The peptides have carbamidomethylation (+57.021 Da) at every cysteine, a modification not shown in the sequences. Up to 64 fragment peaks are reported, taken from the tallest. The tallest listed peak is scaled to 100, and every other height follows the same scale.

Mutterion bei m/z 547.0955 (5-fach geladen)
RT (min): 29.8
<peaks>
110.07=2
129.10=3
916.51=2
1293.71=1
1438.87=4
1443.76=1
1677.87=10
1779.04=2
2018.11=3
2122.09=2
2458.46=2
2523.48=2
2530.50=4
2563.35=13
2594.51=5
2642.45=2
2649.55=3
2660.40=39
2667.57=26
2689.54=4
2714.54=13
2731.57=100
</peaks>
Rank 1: APSRNGMVLKPHFHKDWQRRVAT
Assignment confidence: fairly confident
Modifications: none | Monoisotopic mass: 2730.4401 Da | Matched intensity: 29% | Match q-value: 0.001 | Protein: Large ribosomal subunit protein eL13 (RPL13, P26373) | Residues: 2-24
What each peak is:
  110.07 immonium H
  916.51 y7
  1443.76 y11
  1677.87 y13
  2018.11 y16
  2563.35 y21
  2660.40 y22
Further peaks fit a co-eluting peptide: HAKRVTIM[Oxidation]PKDIQLARRIRGERA (5+), giving b11 1293.71, y12 1438.87, y15 1779.04, y21 2523.48, y22 2594.51

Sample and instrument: Organism(s): Homo sapiens. Sample conditions: material: jejunum biopsy tissue; extract: peptides, guanidine HCl homogenate, acetonitrile precipitation, HLB solid phase extraction, reduced and alkylated. The workflow contained no protease digestion step. The mass spectrometer was Q Exactive.